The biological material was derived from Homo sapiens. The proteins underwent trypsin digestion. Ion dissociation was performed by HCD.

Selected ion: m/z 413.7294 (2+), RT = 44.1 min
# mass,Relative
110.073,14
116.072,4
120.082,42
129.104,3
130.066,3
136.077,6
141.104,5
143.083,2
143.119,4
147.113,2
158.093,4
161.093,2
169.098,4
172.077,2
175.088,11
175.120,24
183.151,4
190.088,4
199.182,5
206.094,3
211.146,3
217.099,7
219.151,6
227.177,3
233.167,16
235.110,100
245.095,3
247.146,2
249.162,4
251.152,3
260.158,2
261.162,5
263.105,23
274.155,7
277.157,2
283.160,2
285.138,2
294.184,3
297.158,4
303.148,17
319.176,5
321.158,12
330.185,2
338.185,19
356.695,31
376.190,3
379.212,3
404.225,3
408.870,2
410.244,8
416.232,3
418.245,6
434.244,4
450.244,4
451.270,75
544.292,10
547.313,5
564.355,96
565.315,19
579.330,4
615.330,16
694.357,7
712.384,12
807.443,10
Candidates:
  DFILYR	0.60
  DFIIYR	0.25
Labelled peaks under the best match: 120.082 = F immonium; 136.077 = Y immonium; 158.093 = y1-NH3; 175.120 = y1; 199.182 = internal IL-CO; 227.177 = internal IL; 233.167 = internal FI-CO; 235.110 = a2; 245.095 = b2-H2O; 249.162 = internal LY-CO; 261.162 = internal FI; 263.105 = b2; 277.157 = internal LY; 321.158 = y2-NH3; 338.185 = y2; 376.190 = b3; 434.244 = y3-NH3; 451.270 = y3; 564.355 = y4